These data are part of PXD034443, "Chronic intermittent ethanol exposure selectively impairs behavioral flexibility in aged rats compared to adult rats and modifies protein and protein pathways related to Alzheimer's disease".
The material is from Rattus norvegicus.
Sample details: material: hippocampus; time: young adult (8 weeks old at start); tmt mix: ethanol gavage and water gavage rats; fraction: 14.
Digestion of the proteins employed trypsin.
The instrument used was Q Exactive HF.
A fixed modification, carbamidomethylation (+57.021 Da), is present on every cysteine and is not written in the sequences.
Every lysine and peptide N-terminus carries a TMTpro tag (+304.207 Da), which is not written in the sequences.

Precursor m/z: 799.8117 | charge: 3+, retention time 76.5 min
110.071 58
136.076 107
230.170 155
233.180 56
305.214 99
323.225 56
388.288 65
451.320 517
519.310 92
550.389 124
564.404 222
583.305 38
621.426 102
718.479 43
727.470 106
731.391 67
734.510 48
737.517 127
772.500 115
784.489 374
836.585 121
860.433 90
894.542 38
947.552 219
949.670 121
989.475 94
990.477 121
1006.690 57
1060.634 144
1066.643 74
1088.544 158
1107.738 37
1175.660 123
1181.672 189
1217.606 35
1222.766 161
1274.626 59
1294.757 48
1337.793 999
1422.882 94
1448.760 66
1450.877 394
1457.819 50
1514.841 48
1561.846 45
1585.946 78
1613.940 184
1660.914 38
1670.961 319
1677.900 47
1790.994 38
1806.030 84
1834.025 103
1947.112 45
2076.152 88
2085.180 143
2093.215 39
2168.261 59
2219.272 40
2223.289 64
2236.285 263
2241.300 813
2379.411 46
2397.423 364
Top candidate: KVLGTDDLYGYLK, confident, 99%
Precursor mass error: -0.2 ppm
Share of listed intensity explained: 59%
Cleavages seen: 12 of 12
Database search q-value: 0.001
Protein match: Casein kinase II subunit alpha (Csnk2a2, F7FH41)
Species: Rattus norvegicus
Termini: one end was not made by the enzyme
Order not shown by the fragments: none
Fragment assignments: 136.076 -> imm(Y), 305.214 -> tag ion, 451.320 -> y1, 564.404 -> y2, 727.470 -> y3, 737.517 -> b1, 784.489 -> y4, 836.585 -> b2, 947.552 -> y5, 949.670 -> b3, 1006.690 -> b4, 1060.634 -> y6, 1107.738 -> b5, 1175.660 -> y7, 1222.766 -> b6, 1337.793 -> b7, 1422.882 -> a8, 1448.760 -> y10, 1450.877 -> b8, 1561.846 -> y11, 1585.946 -> a9, 1613.940 -> b9, 1660.914 -> y12, 1670.961 -> b10, 1806.030 -> a11, 1834.025 -> b11, 1947.112 -> b12, 2397.423 -> precursor